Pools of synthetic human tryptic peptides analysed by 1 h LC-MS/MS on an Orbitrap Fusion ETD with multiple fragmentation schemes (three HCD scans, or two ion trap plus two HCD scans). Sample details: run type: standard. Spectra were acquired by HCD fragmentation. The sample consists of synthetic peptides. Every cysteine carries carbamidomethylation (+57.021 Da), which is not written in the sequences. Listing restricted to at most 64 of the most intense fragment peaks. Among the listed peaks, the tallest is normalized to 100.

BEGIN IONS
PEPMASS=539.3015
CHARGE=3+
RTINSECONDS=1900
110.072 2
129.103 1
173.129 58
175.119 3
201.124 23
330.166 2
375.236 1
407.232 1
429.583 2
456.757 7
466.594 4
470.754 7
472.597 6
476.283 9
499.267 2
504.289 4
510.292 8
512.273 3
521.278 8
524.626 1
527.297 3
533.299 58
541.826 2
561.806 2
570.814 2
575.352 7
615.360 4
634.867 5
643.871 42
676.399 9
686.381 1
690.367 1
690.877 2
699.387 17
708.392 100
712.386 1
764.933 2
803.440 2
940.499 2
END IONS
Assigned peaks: {"175.119": "y1", "375.236": "y3", "476.283": "y4", "575.352": "y5", "676.399": "y6", "407.232": "y7²⁺", "541.826": "y9²⁺", "615.360": "y10²⁺", "643.871": "y11²⁺", "429.583": "y11³⁺", "708.392": "y12²⁺", "472.597": "y12³⁺", "764.933": "y13²⁺", "510.292": "y13³⁺", "201.124": "b2", "330.166": "b3", "803.440": "b7", "940.499": "b8", "470.754": "b8²⁺", "521.278": "b9²⁺", "570.814": "b10²⁺", "634.867": "y11-H2O²⁺", "699.387": "y12-H2O²⁺", "512.273": "b9-H2O²⁺", "561.806": "b10-H2O²⁺", "712.386": "b13-H2O²⁺", "173.129": "a2", "533.299": "prec-H2O³⁺", "110.072": "imm H"}
Candidate: SLEGFRLHTVTTVR
Reliability: almost certain
Chemical formula: C71H118N22O21
Precursor error: -0.9 ppm
Observed mass: 1614.883 Da
Residues the ladder does not order: R6-L7, T12-V13